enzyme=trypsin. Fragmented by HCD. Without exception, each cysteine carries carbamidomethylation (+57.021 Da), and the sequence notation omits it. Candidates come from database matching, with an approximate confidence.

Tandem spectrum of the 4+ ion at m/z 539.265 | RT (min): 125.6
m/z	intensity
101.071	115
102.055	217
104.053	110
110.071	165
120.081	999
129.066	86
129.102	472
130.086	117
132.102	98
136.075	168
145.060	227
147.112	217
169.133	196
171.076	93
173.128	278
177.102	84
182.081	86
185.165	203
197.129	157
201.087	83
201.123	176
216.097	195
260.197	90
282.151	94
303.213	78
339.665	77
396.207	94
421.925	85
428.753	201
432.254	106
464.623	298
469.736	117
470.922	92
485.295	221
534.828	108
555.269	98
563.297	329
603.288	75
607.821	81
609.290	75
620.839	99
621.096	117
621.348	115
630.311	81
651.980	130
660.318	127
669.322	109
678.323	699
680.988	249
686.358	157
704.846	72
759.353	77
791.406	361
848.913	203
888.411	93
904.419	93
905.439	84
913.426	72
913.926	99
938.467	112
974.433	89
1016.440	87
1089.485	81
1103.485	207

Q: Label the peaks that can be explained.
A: 101.071 (internal GA-CO) | 102.055 (immonium E) | 104.053 (immonium M) | 120.081 (immonium F) | 129.066 (internal GA) | 129.102 (y1-H2O) | 130.086 (y1-NH3) | 145.060 (internal SG) | 147.112 (y1) | 173.128 (a2) | 201.087 (internal AE) | 201.123 (b2) | 216.097 (internal SGA) | 282.151 (y4 2+) | 303.213 (y2) | 339.665 (y5 2+) | 396.207 (y6 2+) | 432.254 (y3) | 469.736 (y7 2+) | 563.297 (y4) | 609.290 (y15 3+) | 651.980 (y17 3+) | 660.318 (y5-H2O) | 678.323 (y5) | 680.988 (y18 3+) | 791.406 (y6) | 848.913 (y14 2+) | 913.426 (y15 2+) | 913.926 (y15 2+ M+1) | 938.467 (y7)

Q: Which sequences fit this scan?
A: ISGAEGTKLDDEFLDMERK, probability 99%